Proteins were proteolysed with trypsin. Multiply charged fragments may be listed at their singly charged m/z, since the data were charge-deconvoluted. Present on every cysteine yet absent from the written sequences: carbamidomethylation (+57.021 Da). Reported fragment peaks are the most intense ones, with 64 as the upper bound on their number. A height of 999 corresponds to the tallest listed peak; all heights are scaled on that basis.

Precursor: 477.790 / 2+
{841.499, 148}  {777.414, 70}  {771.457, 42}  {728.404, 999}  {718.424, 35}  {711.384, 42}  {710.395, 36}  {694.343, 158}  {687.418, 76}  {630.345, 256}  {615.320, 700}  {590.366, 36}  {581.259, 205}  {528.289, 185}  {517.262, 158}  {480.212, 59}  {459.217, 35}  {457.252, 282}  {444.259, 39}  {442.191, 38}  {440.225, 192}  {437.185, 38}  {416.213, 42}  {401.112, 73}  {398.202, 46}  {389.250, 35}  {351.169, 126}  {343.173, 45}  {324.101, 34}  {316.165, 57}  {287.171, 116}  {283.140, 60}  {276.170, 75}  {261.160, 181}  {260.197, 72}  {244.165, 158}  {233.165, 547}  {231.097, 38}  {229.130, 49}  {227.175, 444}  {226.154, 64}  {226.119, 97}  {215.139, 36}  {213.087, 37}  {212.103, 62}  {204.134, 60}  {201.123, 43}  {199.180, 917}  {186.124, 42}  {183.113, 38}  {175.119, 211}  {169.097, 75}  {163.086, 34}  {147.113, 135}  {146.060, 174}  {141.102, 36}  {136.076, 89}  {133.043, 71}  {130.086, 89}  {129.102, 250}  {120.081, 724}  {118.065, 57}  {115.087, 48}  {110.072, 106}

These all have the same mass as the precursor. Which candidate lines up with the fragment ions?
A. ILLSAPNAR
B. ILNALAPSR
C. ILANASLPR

Select A (ILLSAPNAR).

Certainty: very high, 99%
Peak assignments:
| m/z | ion |
|---|---|
| 141.102 | internal-AP-28 |
| 169.097 | internal-AP |
| 175.119 | y1 |
| 183.113 | internal-LS-18 |
| 199.180 | a2 |
| 201.123 | internal-LS |
| 212.103 | internal-PN |
| 227.175 | b2 |
| 229.130 | y4^2+ |
| 283.140 | internal-APN |
| 343.173 | y3-17 |
| 440.225 | y4-17 |
| 457.252 | y4 |
| 528.289 | y5 |
| 615.320 | y6 |
| 710.395 | y7-18 |
| 711.384 | y7-17 |
| 728.404 | y7 |